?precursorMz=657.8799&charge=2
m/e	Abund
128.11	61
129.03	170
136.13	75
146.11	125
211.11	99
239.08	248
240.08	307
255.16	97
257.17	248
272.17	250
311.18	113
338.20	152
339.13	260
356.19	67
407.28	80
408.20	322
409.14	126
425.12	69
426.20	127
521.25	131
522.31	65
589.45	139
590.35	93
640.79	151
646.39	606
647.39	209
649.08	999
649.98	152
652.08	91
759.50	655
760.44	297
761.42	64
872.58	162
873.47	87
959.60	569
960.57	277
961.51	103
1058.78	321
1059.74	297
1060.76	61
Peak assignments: y2 +PR at 272.17; y5 +GFL at 589.45; y6 +G at 646.39; y7 +L at 759.50; y8 +I at 872.58; y9 +S at 959.60; y10 +V at 1058.78; b2 +QQ at 257.17; b3 +V at 356.19; y2-NH3 at 255.16; b2-H2O at 239.08; b2-NH3 at 240.08; b3-H2O at 338.20; b3-NH3 at 339.13; b4-H2O at 425.12; b4-NH3 at 426.20; prec-H2O++ at 649.08; y6 13C at 647.39; y7 13C at 760.44; y8 13C at 873.47; y9 13C at 960.57
Sequences that fit:
1. QQVSILGGFLPR - confident, 99%
Mods: none
Molecular formula: C60H99N17O16
Theoretical neutral mass: 1313.7456 Da
Backbone bonds with an ion: 7 of 11

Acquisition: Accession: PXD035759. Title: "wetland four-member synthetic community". The sample: organism: Ruminiclostridium cellulolyticum + Desulfovibrio vulgaris + Methanospirillum hungatei + Methanosaeta concilii; strain: H10 + Hildenborough + JF-1 + GP6; material: cells (quad-culture cell pellet); medium: modified VM medium with 10 g/L cellulose. Enzyme: trypsin. Run on LTQ Orbitrap Elite, fragmented with HCD. Low-resolution MS/MS; allow 0.5 m/z on fragment masses.